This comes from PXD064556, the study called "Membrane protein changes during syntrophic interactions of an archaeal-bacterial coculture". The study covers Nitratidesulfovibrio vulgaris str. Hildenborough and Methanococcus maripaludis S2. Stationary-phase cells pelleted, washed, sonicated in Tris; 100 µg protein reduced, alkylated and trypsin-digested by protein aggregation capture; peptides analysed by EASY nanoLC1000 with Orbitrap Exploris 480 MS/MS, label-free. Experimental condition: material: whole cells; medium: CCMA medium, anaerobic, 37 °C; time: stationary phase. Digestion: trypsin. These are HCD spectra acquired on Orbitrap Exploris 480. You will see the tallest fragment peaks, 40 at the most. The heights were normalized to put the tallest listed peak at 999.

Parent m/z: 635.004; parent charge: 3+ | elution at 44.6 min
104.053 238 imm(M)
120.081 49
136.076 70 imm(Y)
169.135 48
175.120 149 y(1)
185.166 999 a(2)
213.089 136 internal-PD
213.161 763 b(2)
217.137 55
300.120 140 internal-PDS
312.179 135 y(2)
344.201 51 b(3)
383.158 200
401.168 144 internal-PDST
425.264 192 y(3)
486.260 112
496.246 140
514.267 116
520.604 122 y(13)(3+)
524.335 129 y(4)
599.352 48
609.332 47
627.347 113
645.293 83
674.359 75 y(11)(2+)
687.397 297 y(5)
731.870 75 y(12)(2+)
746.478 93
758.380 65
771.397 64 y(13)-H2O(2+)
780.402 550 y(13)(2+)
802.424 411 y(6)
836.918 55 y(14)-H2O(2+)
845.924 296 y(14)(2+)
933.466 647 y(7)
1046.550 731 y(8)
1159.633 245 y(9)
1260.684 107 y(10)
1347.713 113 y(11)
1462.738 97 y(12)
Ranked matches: {"VIMPDSTILMDYVLHR": "99%"}
Molecular formula: C85H139N21O24S2
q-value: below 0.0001
Organism: Nitratidesulfovibrio vulgaris
Residues whose order the peaks leave open: V1-I2